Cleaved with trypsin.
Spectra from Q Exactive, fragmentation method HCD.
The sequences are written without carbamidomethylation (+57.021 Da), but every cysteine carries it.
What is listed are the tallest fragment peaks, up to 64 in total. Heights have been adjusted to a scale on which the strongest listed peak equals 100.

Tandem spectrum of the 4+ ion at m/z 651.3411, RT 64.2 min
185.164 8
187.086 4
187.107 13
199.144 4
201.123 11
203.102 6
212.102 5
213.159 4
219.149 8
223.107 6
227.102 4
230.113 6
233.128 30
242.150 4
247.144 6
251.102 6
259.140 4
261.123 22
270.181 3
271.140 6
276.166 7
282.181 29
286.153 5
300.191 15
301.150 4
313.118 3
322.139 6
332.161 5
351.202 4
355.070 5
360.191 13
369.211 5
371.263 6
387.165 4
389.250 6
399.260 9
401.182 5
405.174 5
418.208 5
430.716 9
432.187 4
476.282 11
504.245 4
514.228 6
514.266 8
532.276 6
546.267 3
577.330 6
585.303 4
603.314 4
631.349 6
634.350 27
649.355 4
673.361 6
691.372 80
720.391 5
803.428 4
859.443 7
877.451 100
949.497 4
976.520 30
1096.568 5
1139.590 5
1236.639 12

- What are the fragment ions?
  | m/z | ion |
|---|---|
| 276.166 | y2 |
| 389.250 | y3 |
| 476.282 | y4 |
| 577.330 | y5 |
| 634.350 | y6 |
| 691.372 | y7 |
| 877.451 | y8 |
| 976.520 | y9 |
| 1139.590 | y10 |
| 1236.639 | y11 |
| 187.107 | b2 |
| 300.191 | b3 |
| 399.260 | b4 |
| 649.355 | b6 |
| 720.391 | b7 |
| 949.497 | b9 |
| 1096.568 | b10 |
| 259.140 | y2-NH3 |
| 673.361 | y7-H2O |
| 859.443 | y8-H2O |
| 430.716 | y8-NH3++ |
| 282.181 | b3-H2O |
| 631.349 | b6-H2O |
| 803.428 | b8-H2O |
| 371.263 | a4 |
| 185.164 | internal-LV-CO |
| 201.123 | internal-SL |
| 212.102 | internal-NP |
| 213.159 | internal-LV |
| 219.149 | internal-FV-CO |
| 223.107 | internal-SY-CO |
| 230.113 | internal-TQ |
| 233.128 | internal-PY-CO |
| 247.144 | internal-FV |
| 251.102 | internal-SY |
| 261.123 | internal-PY |
| 271.140 | internal-VGN |
| 286.153 | internal-VW |
| 301.150 | internal-ATQ |
| 322.139 | internal-SYA |
| 360.191 | internal-PYV |
| 418.208 | internal-FVGN |
| 432.187 | internal-GNPY |
| 546.267 | internal-PYVW |

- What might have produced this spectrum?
  VSLVSYATQFVGNPYVWGGTSLTR (confidence 0.99)

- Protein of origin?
  NlpC/P60 family protein (ROSINTL182_08003, C7GDK2), residues 301 to 324; it is shared, with other genes numbering 1.

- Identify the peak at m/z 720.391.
  Identity of m/z 720.391: b7 - the first 7 residues (VSLVSYA), charge 1+.